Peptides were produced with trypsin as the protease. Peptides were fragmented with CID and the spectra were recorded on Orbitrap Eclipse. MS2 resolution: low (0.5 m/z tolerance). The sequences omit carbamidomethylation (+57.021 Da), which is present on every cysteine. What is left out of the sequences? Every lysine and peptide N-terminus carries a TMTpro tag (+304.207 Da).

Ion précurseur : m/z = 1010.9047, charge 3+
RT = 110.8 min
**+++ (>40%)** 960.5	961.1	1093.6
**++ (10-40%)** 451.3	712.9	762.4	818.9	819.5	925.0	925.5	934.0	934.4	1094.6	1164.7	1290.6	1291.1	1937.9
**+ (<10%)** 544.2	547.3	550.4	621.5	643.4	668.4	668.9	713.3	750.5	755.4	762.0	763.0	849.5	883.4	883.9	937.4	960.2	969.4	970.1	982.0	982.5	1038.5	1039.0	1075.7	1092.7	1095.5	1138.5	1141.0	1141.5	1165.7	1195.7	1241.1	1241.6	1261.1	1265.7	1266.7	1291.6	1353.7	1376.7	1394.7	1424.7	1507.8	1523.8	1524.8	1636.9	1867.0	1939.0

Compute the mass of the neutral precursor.
3029.692 Da, the result of (m/z minus 1.00728) times 3.

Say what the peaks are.
451.3 y(1) +K
550.4 y(2) +V
621.5 y(3) +A
750.5 y(4) +E
849.5 y(5) +V
1093.6 y(7) +PF
1164.7 y(8) +A
1265.7 y(9) +T
1394.7 y(10) +E
1507.8 y(11) +I
1353.7 b(9)
1424.7 b(10) +A
712.9 b(10)^2
1523.8 b(11) +V
762.4 b(11)^2
1636.9 b(12) +I
819.5 b(12)^2
883.4 b(13)^2 +E
1867.0 b(14) +T
934.0 b(14)^2
1937.9 b(15) +A
969.4 b(15)^2
1141.0 b(18)^2 +PFV
1241.6 b(20)^2 +EA
1291.1 b(21)^2 +V
1075.7 y(7)-H2O
1376.7 y(10)-H2O
925.0 b(14)-H2O^2
960.5 b(15)-H2O^2
1094.6 y(7) isotope
1165.7 y(8) isotope
1266.7 y(9) isotope
1524.8 b(11) isotope
1939.0 b(15) isotope

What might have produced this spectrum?
LFPTEFNSIAVIETAPFVEAVK
Match probability: 99%

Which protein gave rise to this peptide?
Beta sliding clamp (KY5_4063, A0A291QBJ8), residues 250 to 271.

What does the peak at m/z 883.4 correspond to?
You are looking at b(13)^2 at m/z 883.4, which corresponds to the first 13 residues (LFPTEFNSIAVIE), charge 2+.

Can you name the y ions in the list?
y1, y2, y3, y4, y5, y7, y8, y9, y10 and y11.

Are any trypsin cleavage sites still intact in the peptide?
Zero missed sites.